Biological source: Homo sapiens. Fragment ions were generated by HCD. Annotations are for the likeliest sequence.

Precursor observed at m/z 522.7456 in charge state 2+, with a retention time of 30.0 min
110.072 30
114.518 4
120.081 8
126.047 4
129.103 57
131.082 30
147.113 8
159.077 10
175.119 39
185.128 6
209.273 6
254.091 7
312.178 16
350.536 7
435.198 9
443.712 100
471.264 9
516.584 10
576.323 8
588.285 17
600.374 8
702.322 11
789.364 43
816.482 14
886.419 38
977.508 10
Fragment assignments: {"110.072": "immonium H", "120.081": "immonium F", "131.082": "a2+", "159.077": "b2+", "175.119": "y1+", "312.178": "y2+", "435.198": "y7-NH3++", "443.712": "y7++", "588.285": "y4+", "789.364": "y6+", "886.419": "y7+"}
First choice: SAPSNFEHR 0.99
Molecular formula: C44H65N15O15; Cleavages seen: 5 of 8; Protein: Serine/threonine-protein kinase PAK 4 (PAK4, O96013); Location: 12-20